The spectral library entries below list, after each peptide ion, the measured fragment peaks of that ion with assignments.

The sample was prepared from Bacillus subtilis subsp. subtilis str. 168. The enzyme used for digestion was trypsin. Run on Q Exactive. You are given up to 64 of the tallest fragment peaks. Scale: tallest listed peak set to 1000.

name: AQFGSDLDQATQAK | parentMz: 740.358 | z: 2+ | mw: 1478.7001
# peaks
101.0714 [49] (Q immonium)
104.7594 [41]
120.0813 [276] (F immonium)
129.1031 [56] (y(1)-H2O)
138.0550 [54]
147.1122 [62] (y(1))
149.0446 [75]
155.0820 [57]
166.0500 [158]
167.0557 [193]
183.0769 [543] (b(2)-NH3)
200.1030 [1000] (b(2))
205.0968 [99] (internal FG)
218.1505 [112] (y(2))
225.0446 [44]
239.0948 [68]
299.0618 [710]
305.0182 [88]
344.9783 [124]
359.0279 [280]
392.5882 [59]
407.1574 [80] (internal FGSD)
416.2512 [59]
447.2558 [191] (y(4))
518.2935 [153] (y(5))
579.3918 [64]
613.8016 [49]
646.3490 [128] (y(6))
761.3763 [127] (y(7))
897.9269 [50]
1076.5217 [116] (y(10))
1133.5426 [224] (y(11))
1280.6096 [474] (y(12))
Confidence: 0.99